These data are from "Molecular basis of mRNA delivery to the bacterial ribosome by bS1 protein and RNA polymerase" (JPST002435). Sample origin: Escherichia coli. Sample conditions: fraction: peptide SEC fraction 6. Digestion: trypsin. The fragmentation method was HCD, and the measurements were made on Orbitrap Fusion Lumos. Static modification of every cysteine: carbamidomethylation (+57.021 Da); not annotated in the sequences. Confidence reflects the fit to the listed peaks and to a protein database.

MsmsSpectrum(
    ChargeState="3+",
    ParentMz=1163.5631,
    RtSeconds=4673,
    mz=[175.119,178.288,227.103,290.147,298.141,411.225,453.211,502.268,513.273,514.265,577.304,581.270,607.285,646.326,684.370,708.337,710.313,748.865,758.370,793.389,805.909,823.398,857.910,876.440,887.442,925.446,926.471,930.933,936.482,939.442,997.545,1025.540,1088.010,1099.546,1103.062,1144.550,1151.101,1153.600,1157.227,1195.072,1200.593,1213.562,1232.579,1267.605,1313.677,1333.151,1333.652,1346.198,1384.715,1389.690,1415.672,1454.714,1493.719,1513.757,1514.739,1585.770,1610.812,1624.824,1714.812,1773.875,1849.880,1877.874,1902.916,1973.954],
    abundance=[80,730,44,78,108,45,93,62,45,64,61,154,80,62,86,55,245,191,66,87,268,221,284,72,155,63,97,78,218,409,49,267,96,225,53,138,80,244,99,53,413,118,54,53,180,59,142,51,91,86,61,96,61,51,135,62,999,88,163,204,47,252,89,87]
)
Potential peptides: no reliable match
Measured neutral mass: 3487.667 Da